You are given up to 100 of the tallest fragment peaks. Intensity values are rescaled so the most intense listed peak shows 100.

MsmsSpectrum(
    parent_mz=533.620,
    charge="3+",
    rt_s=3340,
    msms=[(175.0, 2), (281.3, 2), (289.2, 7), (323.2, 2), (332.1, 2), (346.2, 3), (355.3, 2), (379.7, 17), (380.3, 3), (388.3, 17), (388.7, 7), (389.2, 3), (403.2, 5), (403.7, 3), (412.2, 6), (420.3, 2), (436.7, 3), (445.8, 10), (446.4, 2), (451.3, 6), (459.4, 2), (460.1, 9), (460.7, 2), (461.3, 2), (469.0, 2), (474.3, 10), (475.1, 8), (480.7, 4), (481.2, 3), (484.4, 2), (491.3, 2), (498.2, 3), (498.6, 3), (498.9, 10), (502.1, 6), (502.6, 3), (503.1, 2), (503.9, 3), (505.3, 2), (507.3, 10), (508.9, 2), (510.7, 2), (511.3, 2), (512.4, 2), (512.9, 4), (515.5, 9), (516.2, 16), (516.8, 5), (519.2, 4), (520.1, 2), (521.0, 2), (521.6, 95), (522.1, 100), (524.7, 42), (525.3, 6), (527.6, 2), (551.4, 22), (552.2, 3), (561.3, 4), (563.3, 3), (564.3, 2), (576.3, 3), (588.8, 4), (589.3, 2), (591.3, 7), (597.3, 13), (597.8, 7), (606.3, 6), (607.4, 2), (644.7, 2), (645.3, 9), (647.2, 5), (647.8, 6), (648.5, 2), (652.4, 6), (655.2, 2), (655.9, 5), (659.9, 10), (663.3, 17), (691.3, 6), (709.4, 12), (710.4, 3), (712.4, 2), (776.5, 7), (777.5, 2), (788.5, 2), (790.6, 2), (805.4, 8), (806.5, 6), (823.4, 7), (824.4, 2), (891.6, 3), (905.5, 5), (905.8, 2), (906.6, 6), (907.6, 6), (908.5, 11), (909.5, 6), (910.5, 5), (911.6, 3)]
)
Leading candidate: [+304.2071]-DVGSLNGTYVNR 0.99
Mods: a TMTpro tag on the N-terminus; Chemical formula: C62[13C]7H112N18[15N]2O23; Monoisotopic mass: 1597.8385 Da; Matched intensity: 29%; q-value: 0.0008
Annotated peaks:
524.7 b8^2+
551.4 y4
388.3 y3
663.3 b4
597.3 b9-18^2+
709.4 y6
445.8 b6^2+
474.3 b7^2+
645.3 b4-18
805.4 y7-18
776.5 b5
823.4 y7
289.2 y2
652.4 y5
412.2 y7^2+
519.2 b2
552.2 y4 isotope
710.4 y6 isotope
576.3 b3
777.5 b5 isotope
824.4 y7 isotope

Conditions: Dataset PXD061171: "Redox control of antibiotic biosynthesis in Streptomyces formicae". The sample under study is from Streptomyces formicae. Proteins were digested with trypsin. The measurements used Orbitrap Eclipse as the mass spectrometer and CID for fragmentation. MS2 resolution: low (0.5 m/z tolerance).